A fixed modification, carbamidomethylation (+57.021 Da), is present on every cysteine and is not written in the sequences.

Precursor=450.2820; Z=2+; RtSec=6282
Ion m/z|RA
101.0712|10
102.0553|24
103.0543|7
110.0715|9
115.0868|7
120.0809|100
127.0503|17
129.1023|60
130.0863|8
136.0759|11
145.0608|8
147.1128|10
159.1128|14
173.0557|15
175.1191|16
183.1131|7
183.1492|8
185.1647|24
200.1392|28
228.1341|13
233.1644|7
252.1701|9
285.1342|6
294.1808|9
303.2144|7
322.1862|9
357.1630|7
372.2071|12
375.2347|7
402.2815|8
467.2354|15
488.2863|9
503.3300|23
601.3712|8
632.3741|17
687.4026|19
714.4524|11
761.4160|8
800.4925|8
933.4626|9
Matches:
1. VLNLEALK (prob. 85%)
Mods: none
Chemical formula: C41H74N10O12
Calculated monoisotopic mass: 898.5488 Da
Error: +0.8 ppm
Share of listed intensity explained: 25%
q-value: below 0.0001
Annotation:
immonium E 102.06
y1-H2O+ 129.10
y1-NH3+ 130.09
y1+ 147.11
a2+ 185.16
y6+ 687.40
y7+ 800.49

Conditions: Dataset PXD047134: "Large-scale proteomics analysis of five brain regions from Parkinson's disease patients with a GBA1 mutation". Origin (species): Homo sapiens. Experimental condition: material: brain tissue; clinical group: idiopathic Parkinson's disease. Enzyme: trypsin. Acquired on Q Exactive HF with HCD.